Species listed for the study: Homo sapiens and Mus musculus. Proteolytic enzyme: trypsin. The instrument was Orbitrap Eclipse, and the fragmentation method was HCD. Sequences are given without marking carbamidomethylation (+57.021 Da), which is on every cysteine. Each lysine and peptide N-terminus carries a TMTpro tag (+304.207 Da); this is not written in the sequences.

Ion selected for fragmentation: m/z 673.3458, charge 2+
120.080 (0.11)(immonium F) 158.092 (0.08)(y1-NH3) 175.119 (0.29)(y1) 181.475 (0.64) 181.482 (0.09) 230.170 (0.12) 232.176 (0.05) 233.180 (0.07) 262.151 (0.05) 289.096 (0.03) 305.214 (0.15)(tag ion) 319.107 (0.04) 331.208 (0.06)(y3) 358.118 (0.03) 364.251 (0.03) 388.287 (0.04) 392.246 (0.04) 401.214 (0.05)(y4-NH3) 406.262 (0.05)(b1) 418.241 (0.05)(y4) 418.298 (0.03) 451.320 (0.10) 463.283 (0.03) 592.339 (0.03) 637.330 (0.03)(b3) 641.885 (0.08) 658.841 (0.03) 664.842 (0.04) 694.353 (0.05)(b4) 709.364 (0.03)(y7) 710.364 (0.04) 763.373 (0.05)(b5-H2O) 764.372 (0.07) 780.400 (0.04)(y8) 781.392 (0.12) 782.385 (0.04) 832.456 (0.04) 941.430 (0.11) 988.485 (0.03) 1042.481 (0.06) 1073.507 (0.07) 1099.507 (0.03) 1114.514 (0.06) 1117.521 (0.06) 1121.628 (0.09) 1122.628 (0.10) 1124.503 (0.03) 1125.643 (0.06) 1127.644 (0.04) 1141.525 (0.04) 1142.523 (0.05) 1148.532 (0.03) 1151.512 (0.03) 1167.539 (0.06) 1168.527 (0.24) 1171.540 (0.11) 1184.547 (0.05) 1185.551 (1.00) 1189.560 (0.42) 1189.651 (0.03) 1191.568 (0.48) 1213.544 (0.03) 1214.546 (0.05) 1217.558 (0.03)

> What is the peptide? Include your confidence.
1) TCAGSFSGVR, probability 99%

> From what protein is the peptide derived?
Tubulin-specific chaperone cofactor E-like protein (TBCEL, Q5QJ74, Homo sapiens), residues 120 to 129; number of other genes with the same peptide: 1.

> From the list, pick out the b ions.
b1, b3 and b4.

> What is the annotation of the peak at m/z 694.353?
Ion: b4. m/z: 694.353. Corresponds to the first 4 residues (TCAG), charge 1+.

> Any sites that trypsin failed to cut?
Zero.